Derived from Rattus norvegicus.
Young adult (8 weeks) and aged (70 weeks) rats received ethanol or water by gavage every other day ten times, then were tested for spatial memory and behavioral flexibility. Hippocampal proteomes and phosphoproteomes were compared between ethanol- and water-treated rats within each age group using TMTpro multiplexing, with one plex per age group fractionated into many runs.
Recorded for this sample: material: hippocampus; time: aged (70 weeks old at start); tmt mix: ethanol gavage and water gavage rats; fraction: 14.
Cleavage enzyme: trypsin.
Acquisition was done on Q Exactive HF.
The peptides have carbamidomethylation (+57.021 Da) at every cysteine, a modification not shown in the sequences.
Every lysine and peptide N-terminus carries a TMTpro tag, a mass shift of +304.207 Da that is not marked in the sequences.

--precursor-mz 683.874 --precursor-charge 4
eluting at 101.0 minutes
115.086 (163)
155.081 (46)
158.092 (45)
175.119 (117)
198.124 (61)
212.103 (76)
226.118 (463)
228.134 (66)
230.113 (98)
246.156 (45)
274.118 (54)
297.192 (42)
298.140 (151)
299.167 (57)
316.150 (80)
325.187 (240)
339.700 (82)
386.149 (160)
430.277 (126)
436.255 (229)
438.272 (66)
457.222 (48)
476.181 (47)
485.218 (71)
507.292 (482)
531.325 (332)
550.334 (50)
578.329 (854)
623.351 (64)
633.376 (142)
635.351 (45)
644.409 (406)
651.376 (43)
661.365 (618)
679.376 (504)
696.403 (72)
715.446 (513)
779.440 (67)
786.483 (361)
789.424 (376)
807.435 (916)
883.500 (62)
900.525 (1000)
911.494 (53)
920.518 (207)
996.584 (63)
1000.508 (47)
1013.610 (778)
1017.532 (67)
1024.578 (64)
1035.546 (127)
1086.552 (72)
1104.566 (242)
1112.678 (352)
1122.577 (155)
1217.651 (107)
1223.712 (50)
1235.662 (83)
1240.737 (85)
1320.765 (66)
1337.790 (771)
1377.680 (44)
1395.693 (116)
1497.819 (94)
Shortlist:
1. MAATQIDSLCPQVINAALTLAAR 0.99
PTMs: only the fixed ones | Calculated mass: 2731.4685 Da | From protein: Catenin alpha-2 (Ctnna2, A0ABK0LFY4) | Location: 463-485 | Protein's organism: Rattus norvegicus | Residues the ladder does not order: L20-A21
Peak labels:
115.086 (163) <?>
155.081 (46) <?>
158.092 (45) <y1-NH3>
175.119 (117) <y1>
198.124 (61) <internal PQ-CO>
212.103 (76) <internal TQ-H2O>
226.118 (463) <internal PQ>
228.134 (66) <internal QV>
230.113 (98) <internal TQ>
246.156 (45) <y2>
274.118 (54) <?>
297.192 (42) <?>
298.140 (151) <internal IDS-H2O>
299.167 (57) <?>
316.150 (80) <internal IDS>
325.187 (240) <internal PQV>
339.700 (82) <?>
386.149 (160) <internal CPQ>
430.277 (126) <y4>
436.255 (229) <b1>
438.272 (66) <internal PQVI>
457.222 (48) <?>
476.181 (47) <internal DSLC>
485.218 (71) <internal CPQV>
507.292 (482) <b2>
531.325 (332) <y5>
550.334 (50) <a3>
578.329 (854) <b3>
623.351 (64) <internal PQVINA>
633.376 (142) <?>
635.351 (45) <?>
644.409 (406) <y6>
651.376 (43) <?>
661.365 (618) <b4-H2O>
679.376 (504) <b4>
696.403 (72) <?>
715.446 (513) <y7>
779.440 (67) <a5>
786.483 (361) <y8>
789.424 (376) <b5-H2O>
807.435 (916) <b5>
883.500 (62) <y9-NH3>
900.525 (1000) <y9>
911.494 (53) <prec^3>
920.518 (207) <b6>
996.584 (63) <y10-NH3>
1000.508 (47) <?>
1013.610 (778) <y10>
1017.532 (67) <b7-H2O>
1024.578 (64) <?>
1035.546 (127) <b7>
1086.552 (72) <?>
1104.566 (242) <b8-H2O>
1112.678 (352) <y11>
1122.577 (155) <b8>
1217.651 (107) <b9-H2O>
1223.712 (50) <y12-NH3>
1235.662 (83) <b9>
1240.737 (85) <y12>
1320.765 (66) <y13-NH3>
1337.790 (771) <y13>
1377.680 (44) <b10-H2O>
1395.693 (116) <b10>
1497.819 (94) <y14>